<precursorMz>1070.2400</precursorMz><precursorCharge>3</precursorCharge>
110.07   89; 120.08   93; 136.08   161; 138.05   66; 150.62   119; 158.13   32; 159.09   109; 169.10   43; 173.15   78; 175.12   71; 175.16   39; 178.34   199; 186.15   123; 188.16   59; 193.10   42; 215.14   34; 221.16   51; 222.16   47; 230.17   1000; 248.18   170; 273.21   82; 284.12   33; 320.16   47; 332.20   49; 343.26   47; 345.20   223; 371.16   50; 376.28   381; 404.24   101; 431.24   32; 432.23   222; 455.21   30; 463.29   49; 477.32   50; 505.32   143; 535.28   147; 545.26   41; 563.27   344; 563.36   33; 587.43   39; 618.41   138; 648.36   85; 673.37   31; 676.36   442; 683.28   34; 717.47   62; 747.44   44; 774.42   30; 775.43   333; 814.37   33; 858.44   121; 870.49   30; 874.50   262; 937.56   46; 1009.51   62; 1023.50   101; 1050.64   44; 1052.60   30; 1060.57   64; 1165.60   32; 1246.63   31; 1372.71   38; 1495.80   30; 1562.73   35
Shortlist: {"[TMT6plex]-DSMIVVWERPASDGGSEILGYVLEK[TMT6plex]": "confident"}
PTMs: a TMT 6/10/11-plex tag on the N-terminus and a TMT 6/10/11-plex tag on K25; Monoisotopic mass: 3207.6891 Da; Intensity explained: 70%; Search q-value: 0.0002; Protein's organism: Homo sapiens; Order taken from the database: E8-R9, P10-D13, G14-E17, G20-Y21
Explained peaks:
mz,ion
136.08,immonium Y
159.09,immonium W
169.10,internal PA
230.17,tag ion
320.16,internal GYV
345.20,b(1)
371.16,internal PASD
376.28,y(1)
404.24,a(2)
431.24,internal SMIV
432.23,b(2)
505.32,y(2)
535.28,a(3)
545.26,b(3)-H2O
563.27,b(3)
618.41,y(3)
648.36,a(4)
673.37,b(9)(2+)
676.36,b(4)
717.47,y(4)
747.44,y(12)(2+)
775.43,b(5)
858.44,b(13)(2+)
874.50,b(6)
937.56,y(6)
1023.50,b(17)(2+)
1050.64,y(7)
1060.57,b(7)
1246.63,b(21)(2+)
1495.80,b(11)-H2O

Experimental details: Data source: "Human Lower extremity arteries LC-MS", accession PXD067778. The sample was prepared from Homo sapiens. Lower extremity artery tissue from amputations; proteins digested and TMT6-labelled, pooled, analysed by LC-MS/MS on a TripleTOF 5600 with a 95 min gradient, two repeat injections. The sample: material: lower extremity artery. Digest: trypsin. MS2 spectra: HCD, acquired on TripleTOF 5600.